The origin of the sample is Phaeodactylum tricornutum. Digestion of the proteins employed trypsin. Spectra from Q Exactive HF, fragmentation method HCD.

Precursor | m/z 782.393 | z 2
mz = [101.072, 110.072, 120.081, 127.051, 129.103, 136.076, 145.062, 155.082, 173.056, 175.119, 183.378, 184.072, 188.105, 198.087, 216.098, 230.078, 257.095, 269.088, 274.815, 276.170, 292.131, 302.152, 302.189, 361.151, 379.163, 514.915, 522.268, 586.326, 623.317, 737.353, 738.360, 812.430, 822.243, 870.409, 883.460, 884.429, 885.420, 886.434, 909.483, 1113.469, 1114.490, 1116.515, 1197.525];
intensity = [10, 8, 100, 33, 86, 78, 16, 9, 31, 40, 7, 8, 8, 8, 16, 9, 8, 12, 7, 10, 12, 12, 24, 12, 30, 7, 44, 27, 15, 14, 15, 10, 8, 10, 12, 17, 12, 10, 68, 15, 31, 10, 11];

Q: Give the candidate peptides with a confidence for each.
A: NTYIYPPEPSINR [confident]

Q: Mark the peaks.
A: y1+ at 175.119, y7+ at 812.430, y8+ at 909.483, b2+ at 216.098, b3+ at 379.163, b2-H2O+ at 198.087, b3-H2O+ at 361.151, a2+ at 188.105, Imm-Y at 136.076

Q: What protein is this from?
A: Methylmalonyl-CoA mutase alpha/beta chain catalytic domain-containing protein (PTTT1_LOCUS54009, A0A8J9XDD7), residues 177 to 189.